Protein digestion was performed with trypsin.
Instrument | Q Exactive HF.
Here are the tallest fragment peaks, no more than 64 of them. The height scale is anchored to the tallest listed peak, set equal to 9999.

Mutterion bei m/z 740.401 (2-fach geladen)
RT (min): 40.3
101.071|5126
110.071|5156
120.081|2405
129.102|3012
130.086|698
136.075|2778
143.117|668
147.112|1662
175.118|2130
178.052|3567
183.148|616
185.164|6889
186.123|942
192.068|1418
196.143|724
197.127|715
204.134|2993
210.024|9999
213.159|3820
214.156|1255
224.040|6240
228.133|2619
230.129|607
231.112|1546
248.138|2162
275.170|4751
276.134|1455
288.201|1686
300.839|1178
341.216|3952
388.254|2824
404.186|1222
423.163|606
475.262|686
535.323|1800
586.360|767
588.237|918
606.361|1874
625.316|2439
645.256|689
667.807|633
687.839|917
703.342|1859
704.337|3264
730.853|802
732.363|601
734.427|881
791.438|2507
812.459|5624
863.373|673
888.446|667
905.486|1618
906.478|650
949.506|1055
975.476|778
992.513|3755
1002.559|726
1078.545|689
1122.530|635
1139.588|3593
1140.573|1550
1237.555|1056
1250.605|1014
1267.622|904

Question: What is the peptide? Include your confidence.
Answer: IVQFSNGGAAFIAGK (99%)

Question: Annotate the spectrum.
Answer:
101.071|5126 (immonium Q)
110.071|5156 (?)
120.081|2405 (immonium F)
129.102|3012 (y1-H2O)
130.086|698 (y1-NH3)
136.075|2778 (?)
143.117|668 (?)
147.112|1662 (y1)
175.118|2130 (?)
178.052|3567 (?)
183.148|616 (?)
185.164|6889 (a2)
186.123|942 (y2-H2O)
192.068|1418 (?)
196.143|724 (?)
197.127|715 (?)
204.134|2993 (y2)
210.024|9999 (?)
213.159|3820 (b2)
214.156|1255 (?)
224.040|6240 (?)
228.133|2619 (?)
230.129|607 (?)
231.112|1546 (?)
248.138|2162 (?)
275.170|4751 (y3)
276.134|1455 (?)
288.201|1686 (?)
300.839|1178 (?)
341.216|3952 (b3)
388.254|2824 (y4)
404.186|1222 (?)
423.163|606 (?)
475.262|686 (?)
535.323|1800 (y5)
586.360|767 (?)
588.237|918 (?)
606.361|1874 (y6)
625.316|2439 (y13-H2O++)
645.256|689 (?)
667.807|633 (?)
687.839|917 (?)
703.342|1859 (?)
704.337|3264 (?)
730.853|802 (?)
732.363|601 (?)
734.427|881 (?)
791.438|2507 (y9)
812.459|5624 (?)
863.373|673 (?)
888.446|667 (y10-NH3)
905.486|1618 (y10)
906.478|650 (?)
949.506|1055 (?)
975.476|778 (y11-NH3)
992.513|3755 (y11)
1002.559|726 (?)
1078.545|689 (?)
1122.530|635 (?)
1139.588|3593 (y12)
1140.573|1550 (?)
1237.555|1056 (?)
1250.605|1014 (y13-NH3)
1267.622|904 (?)

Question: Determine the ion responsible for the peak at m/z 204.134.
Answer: The m/z 204.134 peak is y2, meaning the last 2 residues (GK), charge 1+.